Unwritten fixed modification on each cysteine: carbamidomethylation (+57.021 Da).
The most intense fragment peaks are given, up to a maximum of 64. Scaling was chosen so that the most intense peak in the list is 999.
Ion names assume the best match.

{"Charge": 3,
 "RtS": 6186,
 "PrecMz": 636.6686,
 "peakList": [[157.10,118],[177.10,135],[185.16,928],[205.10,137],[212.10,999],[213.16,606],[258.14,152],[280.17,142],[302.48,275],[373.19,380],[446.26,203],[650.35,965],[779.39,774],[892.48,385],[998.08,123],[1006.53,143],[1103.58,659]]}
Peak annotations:
| m/z | ion |
|---|---|
| 446.26 | y4+ |
| 650.35 | y6+ +GF |
| 779.39 | y7+ +E |
| 892.48 | y8+ +I |
| 1006.53 | y9+ +N |
| 1103.58 | y10+ +P |
| 213.16 | b2+ +VL |
| 258.14 | y2-H2O+ |
| 185.16 | a2+ |
| 157.10 | int VG |
| 212.10 | int PN |
| 373.19 | int GFAP |
Top candidate: VLMSVGFAPNIEGFGLEK [fairly confident]
Modifications: none
Chemical formula: C88H138N20O25S
Mass error: -1.2 ppm
Intensity explained: 89%
Residues whose order the peaks leave open: V1-L2, M3-A8, G13-F14, G15-K18

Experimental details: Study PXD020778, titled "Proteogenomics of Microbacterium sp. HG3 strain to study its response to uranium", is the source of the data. Species sampled: Microbacterium sp. Sample details: strain: HG3. The protease used was trypsin. Source instrument: Q Exactive HF.